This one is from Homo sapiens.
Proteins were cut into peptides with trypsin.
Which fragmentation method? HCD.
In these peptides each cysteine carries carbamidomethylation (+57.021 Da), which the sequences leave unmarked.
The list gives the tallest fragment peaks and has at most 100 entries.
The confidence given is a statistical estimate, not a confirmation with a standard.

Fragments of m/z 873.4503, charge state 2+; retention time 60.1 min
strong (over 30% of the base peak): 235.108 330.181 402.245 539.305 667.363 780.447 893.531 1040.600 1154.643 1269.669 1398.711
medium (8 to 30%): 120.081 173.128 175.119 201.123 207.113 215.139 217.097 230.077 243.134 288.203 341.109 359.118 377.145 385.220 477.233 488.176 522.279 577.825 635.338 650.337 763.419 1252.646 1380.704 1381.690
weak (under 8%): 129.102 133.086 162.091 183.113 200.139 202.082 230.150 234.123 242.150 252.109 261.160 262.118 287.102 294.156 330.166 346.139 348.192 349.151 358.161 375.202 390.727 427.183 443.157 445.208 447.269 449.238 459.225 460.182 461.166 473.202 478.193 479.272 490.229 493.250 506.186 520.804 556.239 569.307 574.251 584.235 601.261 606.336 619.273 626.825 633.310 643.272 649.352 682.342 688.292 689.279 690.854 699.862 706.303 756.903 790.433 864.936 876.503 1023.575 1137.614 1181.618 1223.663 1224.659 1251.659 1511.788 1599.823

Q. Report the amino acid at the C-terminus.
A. Arginine, written R.

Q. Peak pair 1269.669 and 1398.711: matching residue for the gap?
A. For a gap of 129.042, the match is glutamate (E), with residue mass 129.043.

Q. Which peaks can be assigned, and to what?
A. 175.119 y(1) | 288.203 y(2) | 402.245 y(3) | 539.305 y(4) | 667.363 y(5) | 780.447 y(6) | 893.531 y(7) | 447.269 y(7)(2+) | 1040.600 y(8) | 520.804 y(8)(2+) | 1154.643 y(9) | 577.825 y(9)(2+) | 1269.669 y(10) | 635.338 y(10)(2+) | 1398.711 y(11) | 699.862 y(11)(2+) | 1511.788 y(12) | 235.108 b(2) | 348.192 b(3) | 477.233 b(4) | 706.303 b(6) | 385.220 y(3)-NH3 | 522.279 y(4)-NH3 | 650.337 y(5)-NH3 | 763.419 y(6)-NH3 | 876.503 y(7)-NH3 | 1023.575 y(8)-NH3 | 1137.614 y(9)-NH3 | 569.307 y(9)-NH3(2+) | 1252.646 y(10)-NH3 | 626.825 y(10)-NH3(2+) | 1380.704 y(11)-H2O | 1381.690 y(11)-NH3 | 690.854 y(11)-H2O(2+) | 217.097 b(2)-H2O | 330.181 b(3)-H2O | 459.225 b(4)-H2O | 574.251 b(5)-H2O | 688.292 b(6)-H2O | 689.279 b(6)-NH3 | 207.113 a(2) | 449.238 a(4) | 864.936 precursor-NH3(2+) | 173.128 int SL-CO | 183.113 int SL-H2O | 201.123 int SL | 202.082 int N[Deamidated]N-CO | 215.139 int LE-CO | 230.077 int N[Deamidated]N | 234.123 int NF-CO | 242.150 int LQ | 243.134 int LE | 252.109 int HN | 261.160 int FL | 262.118 int NF | 330.166 int SLE | 341.109 int EN[Deamidated]N-H2O | 358.161 int LEN[Deamidated] | 359.118 int EN[Deamidated]N | 375.202 int NFL | 377.145 int N[Deamidated]NF | 490.229 int N[Deamidated]NFL | 493.250 int LQHN | 506.186 int EN[Deamidated]NF | 120.081 Imm-F

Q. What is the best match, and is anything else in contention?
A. FSLEN[Deamidated]NFLLQHNIR (firm, 99%)

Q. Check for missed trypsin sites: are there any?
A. None.